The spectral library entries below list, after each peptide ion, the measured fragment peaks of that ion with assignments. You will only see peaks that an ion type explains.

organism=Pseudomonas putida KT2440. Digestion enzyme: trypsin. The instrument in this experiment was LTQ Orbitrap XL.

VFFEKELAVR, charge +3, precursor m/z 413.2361
* m/z = 86.10 | y = 12 | annotation = imm(L/I)
* m/z = 120.08 | y = 100 | annotation = imm(F)
* m/z = 175.12 | y = 20 | annotation = y1
* m/z = 219.15 | y = 25 | annotation = a2
* m/z = 345.22 | y = 7 | annotation = y3
* m/z = 358.23 | y = 11 | annotation = y6^2
* m/z = 458.30 | y = 8 | annotation = y4
* m/z = 496.28 | y = 23 | annotation = y8^2
* m/z = 569.81 | y = 11 | annotation = y9^2
* m/z = 587.35 | y = 21 | annotation = y5
* m/z = 715.45 | y = 19 | annotation = y6
* m/z = 844.48 | y = 10 | annotation = y7
Confidence: 0.99